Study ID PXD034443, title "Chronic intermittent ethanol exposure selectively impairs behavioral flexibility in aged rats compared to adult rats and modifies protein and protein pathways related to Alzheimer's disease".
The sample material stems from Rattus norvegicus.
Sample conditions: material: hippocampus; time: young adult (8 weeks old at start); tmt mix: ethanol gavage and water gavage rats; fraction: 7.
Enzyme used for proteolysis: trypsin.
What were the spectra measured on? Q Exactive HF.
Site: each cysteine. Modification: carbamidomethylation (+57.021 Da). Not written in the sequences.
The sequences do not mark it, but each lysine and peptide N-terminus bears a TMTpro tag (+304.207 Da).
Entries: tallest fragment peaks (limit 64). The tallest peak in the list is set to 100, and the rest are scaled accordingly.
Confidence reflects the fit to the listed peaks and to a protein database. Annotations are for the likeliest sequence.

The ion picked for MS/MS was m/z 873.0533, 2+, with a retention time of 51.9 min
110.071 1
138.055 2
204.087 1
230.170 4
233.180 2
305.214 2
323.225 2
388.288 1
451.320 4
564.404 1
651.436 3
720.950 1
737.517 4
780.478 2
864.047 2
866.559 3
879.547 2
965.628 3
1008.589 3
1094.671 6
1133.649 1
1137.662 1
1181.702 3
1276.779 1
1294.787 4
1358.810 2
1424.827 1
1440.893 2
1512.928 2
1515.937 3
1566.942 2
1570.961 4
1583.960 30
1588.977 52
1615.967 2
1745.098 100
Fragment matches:
y1: 451.320
y2: 564.404
y3: 651.436
y4: 780.478
y5: 879.547
y6: 1008.589
b1: 737.517
b2: 866.559
b3: 965.628
b4: 1094.671
b5: 1181.702
b6: 1294.787
b6-H2O: 1276.779
prec-H2O++: 864.047
prec: 1745.098
cleaved tag: 305.214
Peptide call: KEVESLK
Chance of being right: 0.99
Other possibilities: n/a
PTMs: only the fixed ones
Theoretical neutral mass: 1744.0916 Da
Error: +0.2 ppm
Intensity explained: 55%
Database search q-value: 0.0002
Observed mass: 1744.092 Da
Stretches of unproven order: none